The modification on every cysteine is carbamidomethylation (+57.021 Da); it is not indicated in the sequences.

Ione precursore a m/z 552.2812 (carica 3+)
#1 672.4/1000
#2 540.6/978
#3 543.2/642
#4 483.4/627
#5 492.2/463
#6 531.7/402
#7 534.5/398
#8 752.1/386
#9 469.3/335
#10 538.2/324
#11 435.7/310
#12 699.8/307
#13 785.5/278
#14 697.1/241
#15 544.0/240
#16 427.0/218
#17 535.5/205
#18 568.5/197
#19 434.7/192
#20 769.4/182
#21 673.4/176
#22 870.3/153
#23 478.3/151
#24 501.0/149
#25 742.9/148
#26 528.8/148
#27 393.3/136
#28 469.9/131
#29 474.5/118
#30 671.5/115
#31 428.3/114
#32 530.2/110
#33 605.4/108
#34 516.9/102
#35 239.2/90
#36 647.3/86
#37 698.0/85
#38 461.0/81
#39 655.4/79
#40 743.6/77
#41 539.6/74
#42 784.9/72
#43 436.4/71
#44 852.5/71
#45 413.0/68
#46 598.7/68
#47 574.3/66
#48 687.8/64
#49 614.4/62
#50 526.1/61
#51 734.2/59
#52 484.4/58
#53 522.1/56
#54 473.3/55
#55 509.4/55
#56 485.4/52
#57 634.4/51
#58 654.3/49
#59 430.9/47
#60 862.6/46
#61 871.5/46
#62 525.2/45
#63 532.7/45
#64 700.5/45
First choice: THMVVSNTLEDFQK(+6)
Conf.: confident, 99%
Modifications: a heavy SILAC label on K14
Formula: C65[13C]6H113N19O24S
Precursor mass error: +5.4 ppm
Backbone bonds with an ion: 11 of 13
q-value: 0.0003
Protein: Bifunctional glutamate/proline--tRNA ligase (Eprs1, Q8CGC7)
Residues: 1422-1435
What each peak is: 428.3 is y3 | 543.2 is y4 | 672.4 is y5 | 785.5 is y6 | 393.3 is y6^2 | 501.0 is y8^2 | 239.2 is b2 | 469.3 is b4 | 568.5 is b5 | 769.4 is b7 | 870.3 is b8 | 435.7 is b8^2 | 492.2 is b9^2 | 614.4 is b11^2 | 687.8 is b12^2 | 752.1 is b13^2 | 654.3 is y5-H2O | 852.5 is b8-H2O | 427.0 is b8-H2O^2 | 483.4 is b9-H2O^2 | 605.4 is b11-H2O^2 | 742.9 is b13-H2O^2 | 544.0 is y4 13C | 673.4 is y5 13C | 871.5 is b8 13C

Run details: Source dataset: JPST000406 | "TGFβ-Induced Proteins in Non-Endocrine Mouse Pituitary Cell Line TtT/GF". The sample derives from Mus musculus. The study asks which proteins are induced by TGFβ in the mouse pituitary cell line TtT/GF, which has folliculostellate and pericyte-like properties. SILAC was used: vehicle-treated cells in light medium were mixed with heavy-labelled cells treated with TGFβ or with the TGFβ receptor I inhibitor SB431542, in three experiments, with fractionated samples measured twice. Digested with trypsin. The mass spectrometer was LTQ Orbitrap. MS2 resolution: low (0.5 m/z tolerance).